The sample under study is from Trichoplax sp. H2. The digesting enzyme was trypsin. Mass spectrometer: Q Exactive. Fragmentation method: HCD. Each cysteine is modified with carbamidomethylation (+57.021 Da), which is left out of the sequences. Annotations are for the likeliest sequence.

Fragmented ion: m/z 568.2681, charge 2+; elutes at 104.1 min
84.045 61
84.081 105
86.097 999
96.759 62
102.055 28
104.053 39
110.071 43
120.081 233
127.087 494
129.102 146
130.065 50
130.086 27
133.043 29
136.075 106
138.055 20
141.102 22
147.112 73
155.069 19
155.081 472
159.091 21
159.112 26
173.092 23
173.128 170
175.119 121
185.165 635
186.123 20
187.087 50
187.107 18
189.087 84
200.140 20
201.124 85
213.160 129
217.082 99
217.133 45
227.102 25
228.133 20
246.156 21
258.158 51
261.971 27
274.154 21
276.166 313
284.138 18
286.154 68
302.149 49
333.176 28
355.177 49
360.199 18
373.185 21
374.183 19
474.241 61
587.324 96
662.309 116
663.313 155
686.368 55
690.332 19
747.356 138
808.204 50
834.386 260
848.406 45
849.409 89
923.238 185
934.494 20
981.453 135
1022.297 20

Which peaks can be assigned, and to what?
175.119 [y1 +R], 246.156 [y2 +A], 360.199 [y3 +N], 474.241 [y4 +N], 587.324 [y5 +L], 747.356 [y6 +C], 374.183 [y6++], 834.386 [y7 +S], 981.453 [y8 +F], 155.081 [b2 +GP], 302.149 [b3 +F], 284.138 [b3-H2O], 127.087 [a2], 274.154 [a3], 200.140 [int(LN-CO)], 228.133 [int(LN)], 86.097 [imm. L/I], 120.081 [imm. F], 133.043 [imm. C(cam)]

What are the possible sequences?
GPFSCLNNAR [0.99]

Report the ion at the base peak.
The signal at m/z 86.097 is annotated imm. L/I: the immonium ion of leucine or isoleucine.

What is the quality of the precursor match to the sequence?
The calculated m/z equals 568.2693; accordingly, the error equals -2.1 ppm.

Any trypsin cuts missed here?
Zero.

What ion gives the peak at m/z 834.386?
mz=834.386; ion=y7; description=the last 7 residues (SCLNNAR), charge 1+